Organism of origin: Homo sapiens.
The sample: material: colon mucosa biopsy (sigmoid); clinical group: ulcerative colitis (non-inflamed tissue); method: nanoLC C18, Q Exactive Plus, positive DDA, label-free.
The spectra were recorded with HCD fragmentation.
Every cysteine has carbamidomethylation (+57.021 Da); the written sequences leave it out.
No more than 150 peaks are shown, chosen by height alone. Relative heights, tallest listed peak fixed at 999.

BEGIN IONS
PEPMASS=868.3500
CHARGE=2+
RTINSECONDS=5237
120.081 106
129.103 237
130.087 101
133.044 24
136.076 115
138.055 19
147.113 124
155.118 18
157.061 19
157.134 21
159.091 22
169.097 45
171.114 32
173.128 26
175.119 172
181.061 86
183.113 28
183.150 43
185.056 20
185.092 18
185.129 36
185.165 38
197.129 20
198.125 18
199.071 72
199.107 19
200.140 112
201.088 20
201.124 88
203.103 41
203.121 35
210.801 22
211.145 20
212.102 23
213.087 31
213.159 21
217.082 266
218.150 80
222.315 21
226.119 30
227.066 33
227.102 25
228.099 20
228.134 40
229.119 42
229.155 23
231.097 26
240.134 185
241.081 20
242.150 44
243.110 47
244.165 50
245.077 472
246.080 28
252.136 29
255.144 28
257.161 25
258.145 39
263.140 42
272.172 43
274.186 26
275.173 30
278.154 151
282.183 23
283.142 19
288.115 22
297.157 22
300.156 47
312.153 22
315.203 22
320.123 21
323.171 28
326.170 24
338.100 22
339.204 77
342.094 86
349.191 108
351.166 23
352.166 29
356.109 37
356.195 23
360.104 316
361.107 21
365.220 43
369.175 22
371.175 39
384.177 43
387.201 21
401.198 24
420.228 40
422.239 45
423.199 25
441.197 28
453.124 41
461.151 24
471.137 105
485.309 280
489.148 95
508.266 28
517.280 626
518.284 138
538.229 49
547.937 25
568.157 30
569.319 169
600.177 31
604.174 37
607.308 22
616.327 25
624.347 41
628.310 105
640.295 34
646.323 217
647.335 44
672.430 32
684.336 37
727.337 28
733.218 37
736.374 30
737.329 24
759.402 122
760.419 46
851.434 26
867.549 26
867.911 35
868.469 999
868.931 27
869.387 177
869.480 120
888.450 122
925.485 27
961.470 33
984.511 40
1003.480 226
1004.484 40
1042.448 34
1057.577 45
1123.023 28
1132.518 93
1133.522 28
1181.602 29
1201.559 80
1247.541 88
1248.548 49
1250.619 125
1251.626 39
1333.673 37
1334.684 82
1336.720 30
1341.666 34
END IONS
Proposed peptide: DEDEDEDEIEPAAMK
How sure: almost certain, 99%
Close rivals: none
Elemental formula: C69H106N16O34S
Calculated monoisotopic mass: 1734.6778 Da
Precursor error: +4.4 ppm
Intensity explained: 43%
From protein: Nucleolin (NCL, P19338)
Species: Homo sapiens
Residues whose order the peaks leave open: D1-E2
Annotated peaks: 129.103 y1-18, 130.087 y1-17, 147.113 y1, 169.097 internal PA, 199.107 internal EP-28, 217.082 a2, 227.066 b2-18, 227.102 internal EP, 240.134 internal PAA, 245.077 b2, 246.080 b2 M+1, 278.154 y2, 342.094 b3-18, 349.191 y3, 360.104 b3, 361.107 b3 M+1, 369.175 internal EPAA, 371.175 internal PAAM, 420.228 y4, 461.151 a4, 471.137 b4-18, 489.148 b4, 517.280 y5, 518.284 y5 M+1, 604.174 b5, 628.310 y6-18, 646.323 y6, 733.218 b6, 759.402 y7, 888.450 y8, 1003.480 y9, 1004.484 y9 M+1, 1132.518 y10, 1133.522 y10 M+1, 1247.541 y11, 1248.548 y11 M+1